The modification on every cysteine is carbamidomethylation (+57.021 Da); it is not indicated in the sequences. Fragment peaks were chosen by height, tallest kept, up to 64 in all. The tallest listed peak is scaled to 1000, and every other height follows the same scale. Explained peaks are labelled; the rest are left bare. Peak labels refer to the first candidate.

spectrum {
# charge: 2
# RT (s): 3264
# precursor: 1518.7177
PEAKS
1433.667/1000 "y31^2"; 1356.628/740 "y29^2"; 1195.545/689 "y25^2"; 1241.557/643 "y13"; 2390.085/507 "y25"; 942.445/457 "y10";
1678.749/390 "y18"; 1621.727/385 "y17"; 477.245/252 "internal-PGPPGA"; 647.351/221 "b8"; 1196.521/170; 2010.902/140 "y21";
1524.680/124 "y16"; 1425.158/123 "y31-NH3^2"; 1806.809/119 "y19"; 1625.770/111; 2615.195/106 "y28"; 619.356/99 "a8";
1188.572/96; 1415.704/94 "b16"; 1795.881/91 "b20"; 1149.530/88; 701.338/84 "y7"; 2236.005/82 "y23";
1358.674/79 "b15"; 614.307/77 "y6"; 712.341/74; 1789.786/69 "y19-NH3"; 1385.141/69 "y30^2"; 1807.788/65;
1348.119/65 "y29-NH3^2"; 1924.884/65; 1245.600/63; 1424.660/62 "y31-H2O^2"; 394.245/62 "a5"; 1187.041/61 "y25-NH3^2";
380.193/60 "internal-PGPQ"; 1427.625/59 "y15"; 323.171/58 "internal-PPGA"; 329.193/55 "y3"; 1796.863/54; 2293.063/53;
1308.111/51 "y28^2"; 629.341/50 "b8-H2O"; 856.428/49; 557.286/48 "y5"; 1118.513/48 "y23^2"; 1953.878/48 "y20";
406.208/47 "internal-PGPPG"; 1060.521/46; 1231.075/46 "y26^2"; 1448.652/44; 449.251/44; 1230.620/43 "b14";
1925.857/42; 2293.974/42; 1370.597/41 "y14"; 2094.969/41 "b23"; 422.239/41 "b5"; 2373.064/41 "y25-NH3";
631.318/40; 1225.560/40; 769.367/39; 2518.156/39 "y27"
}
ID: GLPGPPGAPGPQGFQGPPGEP(ox)GEP(ox)GASGPMGPR (0.70)

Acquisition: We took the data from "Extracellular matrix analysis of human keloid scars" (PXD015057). Species sampled: Homo sapiens. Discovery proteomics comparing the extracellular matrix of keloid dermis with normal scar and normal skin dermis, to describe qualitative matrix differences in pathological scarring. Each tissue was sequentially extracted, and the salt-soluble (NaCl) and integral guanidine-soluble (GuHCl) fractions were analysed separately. Sample details: material: dermis (de-epithelialized skin); extract: 4 M guanidine hydrochloride (integral ECM fraction). Peptides were generated by digestion with trypsin. MS instrument: Q Exactive.